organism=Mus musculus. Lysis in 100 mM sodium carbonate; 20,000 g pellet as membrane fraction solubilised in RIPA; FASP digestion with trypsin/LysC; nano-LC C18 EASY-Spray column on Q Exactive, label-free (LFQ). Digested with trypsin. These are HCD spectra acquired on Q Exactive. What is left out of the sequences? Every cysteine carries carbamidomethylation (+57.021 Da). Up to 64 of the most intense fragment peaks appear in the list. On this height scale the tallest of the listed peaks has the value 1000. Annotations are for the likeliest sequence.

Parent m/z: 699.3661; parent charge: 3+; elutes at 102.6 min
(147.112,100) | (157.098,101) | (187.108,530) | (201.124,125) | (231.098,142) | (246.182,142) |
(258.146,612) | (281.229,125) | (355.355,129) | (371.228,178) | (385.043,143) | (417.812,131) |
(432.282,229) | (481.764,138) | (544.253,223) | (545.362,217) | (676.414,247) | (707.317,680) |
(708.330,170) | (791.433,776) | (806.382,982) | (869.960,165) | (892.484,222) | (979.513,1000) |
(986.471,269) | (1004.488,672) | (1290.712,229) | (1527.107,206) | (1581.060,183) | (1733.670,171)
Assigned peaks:
m/z 147.11: y1 +K
m/z 246.18: y2 +V
m/z 432.28: y4 +SV
m/z 545.36: y5 +L
m/z 676.41: y6 +M
m/z 791.43: y7 +D
m/z 892.48: y8 +T
m/z 979.51: y9 +S
m/z 1290.71: y12 +PTI
m/z 157.10: b2 +VG
m/z 806.38: b7
m/z 1004.49: b9 +PT
m/z 986.47: b9-18
m/z 187.11: internal SV
m/z 201.12: internal IS
Ranked matches:
- VGSYVHYPTISTDMLSVVK (0.99)
Mods: none
Calculated monoisotopic mass: 2095.0660 Da
Matched intensity: 63%
Bonds covered: 11 of 18
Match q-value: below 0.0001
From protein: GDP-Man:Man(3)GlcNAc(2)-PP-Dol alpha-1,2-mannosyltransferase (Alg11, Q3TZM9)
Location: 193-211
Taxon: Mus musculus
Residues the ladder does not order: V1-G2, S3-Y7, P8-T9, S16-V17